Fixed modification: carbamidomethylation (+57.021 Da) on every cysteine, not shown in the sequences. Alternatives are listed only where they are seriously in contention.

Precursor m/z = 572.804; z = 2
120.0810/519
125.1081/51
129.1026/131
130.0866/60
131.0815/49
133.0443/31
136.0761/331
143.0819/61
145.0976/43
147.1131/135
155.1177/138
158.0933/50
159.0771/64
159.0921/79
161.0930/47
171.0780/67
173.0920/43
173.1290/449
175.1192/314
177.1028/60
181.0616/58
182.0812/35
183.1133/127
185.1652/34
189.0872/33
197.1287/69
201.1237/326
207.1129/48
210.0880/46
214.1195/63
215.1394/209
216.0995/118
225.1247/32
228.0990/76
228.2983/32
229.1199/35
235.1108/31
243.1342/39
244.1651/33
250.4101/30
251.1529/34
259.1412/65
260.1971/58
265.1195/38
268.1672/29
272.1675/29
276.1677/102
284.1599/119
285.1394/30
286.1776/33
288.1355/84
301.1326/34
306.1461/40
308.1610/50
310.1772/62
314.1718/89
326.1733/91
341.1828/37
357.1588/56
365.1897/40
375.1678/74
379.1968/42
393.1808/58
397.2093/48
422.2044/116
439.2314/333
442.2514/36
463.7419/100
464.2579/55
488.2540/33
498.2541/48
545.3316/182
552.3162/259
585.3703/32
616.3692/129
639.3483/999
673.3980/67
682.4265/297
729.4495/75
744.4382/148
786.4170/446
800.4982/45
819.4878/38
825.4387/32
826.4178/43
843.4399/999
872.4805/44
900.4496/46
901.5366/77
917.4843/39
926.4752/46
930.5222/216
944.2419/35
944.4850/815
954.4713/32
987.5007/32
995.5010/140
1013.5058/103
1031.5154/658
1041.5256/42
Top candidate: LSTGFSIYTR
Conf.: 99%
Runners-up: -
Modifications: none; Theoretical neutral mass: 1143.5924 Da; Matched intensity: 64%; Bond coverage: 9 of 9; Order not fixed by the main ion series: none
Matched peaks:
y5: 639.3483
y7: 843.4399
y8: 944.4850
y9: 1031.5154
immonium F: 120.0810
a2: 173.1290
y6: 786.4170
y3: 439.2314
immonium Y: 136.0761
b2: 201.1237
y1: 175.1192
y4: 552.3162
b2-H2O: 183.1133
b3-H2O: 284.1599
y3-NH3: 422.2044
y9-H2O: 1013.5058
y2: 276.1677
y8-H2O++: 463.7419
int(TGF-H2O): 288.1355
int(ST-H2O): 171.0780
y2-NH3: 259.1412
int(TG): 159.0771
int(STGF): 393.1808
y1-NH3: 158.0933
int(TG-CO): 131.0815
int(FS-CO): 207.1129
int(ST-CO): 161.0930
y8-H2O: 926.4752
y7-NH3: 826.4178
int(TGF): 306.1461
int(YT): 265.1195
b4-H2O: 341.1828
int(ST): 189.0872
b5-H2O: 488.2540
int(FS): 235.1108
Likely interfering peptide: EITALAPSTIK, 2+, precursor 572.34. Ions: y1 147.1131, b2 243.1342, y2 260.1971, y5 545.3316, y6 616.3692, y7 729.4495, y9 901.5366

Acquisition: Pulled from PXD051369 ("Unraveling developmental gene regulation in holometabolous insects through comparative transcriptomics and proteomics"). Organism: Bombyx mori. Experimental condition: material: whole animal; time: pupa, day 3 post-pupation; stage: pupa. Digestion: trypsin. The instrument in this experiment was Orbitrap Exploris 480; ions were fragmented by HCD.